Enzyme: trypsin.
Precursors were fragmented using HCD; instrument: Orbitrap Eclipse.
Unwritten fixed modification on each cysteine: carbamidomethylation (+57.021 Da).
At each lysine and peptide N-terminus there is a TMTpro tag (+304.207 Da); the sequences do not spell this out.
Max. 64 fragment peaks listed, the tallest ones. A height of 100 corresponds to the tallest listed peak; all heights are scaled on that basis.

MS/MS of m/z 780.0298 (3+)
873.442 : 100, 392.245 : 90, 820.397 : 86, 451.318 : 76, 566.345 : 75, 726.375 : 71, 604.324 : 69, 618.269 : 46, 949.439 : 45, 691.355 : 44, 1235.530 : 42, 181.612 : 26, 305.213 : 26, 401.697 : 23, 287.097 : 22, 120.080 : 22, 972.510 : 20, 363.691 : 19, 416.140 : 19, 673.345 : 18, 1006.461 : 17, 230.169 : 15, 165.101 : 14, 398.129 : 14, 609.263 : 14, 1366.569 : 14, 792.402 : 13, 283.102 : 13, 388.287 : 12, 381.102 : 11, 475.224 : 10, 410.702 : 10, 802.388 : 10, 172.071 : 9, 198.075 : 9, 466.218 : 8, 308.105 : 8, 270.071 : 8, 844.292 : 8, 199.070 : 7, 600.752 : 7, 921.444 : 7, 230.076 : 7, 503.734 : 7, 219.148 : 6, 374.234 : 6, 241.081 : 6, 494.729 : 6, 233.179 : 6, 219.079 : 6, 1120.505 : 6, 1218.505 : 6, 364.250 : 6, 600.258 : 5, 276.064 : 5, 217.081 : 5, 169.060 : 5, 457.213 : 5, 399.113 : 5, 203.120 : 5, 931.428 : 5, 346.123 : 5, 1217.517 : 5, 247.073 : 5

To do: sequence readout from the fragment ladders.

The precursor, m/z 780.0298 with charge state 3+, has neutral mass 2337.068 Da.

Start at 19.018 (water plus a proton) and follow the y series from the C-terminus:
y1 451.318: +432.300 = K(+304.21)
y2 566.345: +115.027 = D
y3 726.375: +160.030 = C(+57.02)
y4 873.442: +147.067 = F
y5 972.510: +99.068 = V
Subtract the last y ion from the whole peptide (MH+): 1365.56 = unidentified residues

b-ion series, N-terminus onward, starting at 1.007 (a proton):
b1 392.245: +391.238 = S with the terminal +304.21
b3 604.324: +212.079 = maybe D + P; order not shown
b4 691.355: +87.031 = S
b5 820.397: +129.042 = E
b6 949.439: +129.042 = E
b7 1006.461: +57.022 = G
b8 1120.505: +114.044 = N
b9 1235.530: +115.025 = D
b10 1366.569: +131.039 = M

So far the sequence reads S[212.079 Da]SEEGNDMVFCDK, with masses in place of the unread parts.

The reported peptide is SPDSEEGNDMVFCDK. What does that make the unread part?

212.079 Da is PD, whose residues add up to 212.080.
Its calculated mass is 2337.075 Da, and the precursor gives 2337.068.

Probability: 0.99
Fragment assignments: F immonium (120.080), GN internal (172.071), SE-H2O internal (199.070), SE internal (217.081), DM-CO internal (219.079), ND internal (230.076), DM internal (247.073), CD internal (276.064), GND internal (287.097), intact tag (305.213), FC internal (308.105), SEE internal (346.123), y3 2+ (363.691), a1 (364.250), b1 (392.245), EGND internal (416.140), y1 (451.318), y2 (566.345), b3 (604.324), b4-H2O (673.345), b4 (691.355), y3 (726.375), a5 (792.402), b5-H2O (802.388), b5 (820.397), y4 (873.442), a6 (921.444), b6-H2O (931.428), b6 (949.439), y5 (972.510), b7 (1006.461), b8 (1120.505), b9-H2O (1217.517), b9-NH3 (1218.505), b9 (1235.530), b10 (1366.569)